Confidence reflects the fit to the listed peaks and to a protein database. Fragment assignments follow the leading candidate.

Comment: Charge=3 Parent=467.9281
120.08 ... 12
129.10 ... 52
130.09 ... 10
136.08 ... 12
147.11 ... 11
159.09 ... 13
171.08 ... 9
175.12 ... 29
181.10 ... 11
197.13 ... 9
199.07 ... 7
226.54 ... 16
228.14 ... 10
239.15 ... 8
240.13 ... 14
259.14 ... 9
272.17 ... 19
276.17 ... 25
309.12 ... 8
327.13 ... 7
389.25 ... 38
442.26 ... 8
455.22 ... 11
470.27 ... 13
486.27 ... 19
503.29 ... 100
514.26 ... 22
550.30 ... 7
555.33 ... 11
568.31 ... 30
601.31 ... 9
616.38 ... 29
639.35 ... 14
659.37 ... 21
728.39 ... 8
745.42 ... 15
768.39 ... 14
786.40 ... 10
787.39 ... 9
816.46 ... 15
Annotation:
- 175.12: y1 +R
- 276.17: y2 +T
- 389.25: y3 +L
- 503.29: y4 +N
- 616.38: y5 +I
- 745.42: y6 +E
- 816.46: y7 +A
- 786.40: b7
- 259.14: y2-NH3
- 486.27: y4-NH3
- 728.39: y6-NH3
- 199.07: b2-H2O
- 327.13: b3-H2O
- 455.22: b4-H2O
- 568.31: b5-H2O
- 639.35: b6-H2O
- 768.39: b7-H2O
- 228.14: internal IN
- 442.26: internal KIAE
Sequences that fit: {"ESQKIAEINLTR": 0.99}
Modified residues: none | Theoretical neutral mass: 1400.7623 Da | Explained intensity: 57% | Bonds covered: 7 of 11 | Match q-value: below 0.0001 | Protein match: Thioesterase (Ferpe_0401, H9UAJ8) | Species: Fervidobacterium pennivorans | Observed mass: 1400.762 Da | Order not fixed by the main ion series: E1-I5

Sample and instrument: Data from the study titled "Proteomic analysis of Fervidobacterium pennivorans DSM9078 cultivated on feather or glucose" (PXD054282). Sample organism: Fervidobacterium pennivorans DSM 9078. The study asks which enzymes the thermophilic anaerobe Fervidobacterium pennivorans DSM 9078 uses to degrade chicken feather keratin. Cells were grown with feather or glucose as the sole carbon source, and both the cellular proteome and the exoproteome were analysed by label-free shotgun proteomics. Sample conditions: strain: DSM 9078; genome: CP003260. Protein digestion was performed with trypsin. Data were collected on Orbitrap Exploris 480.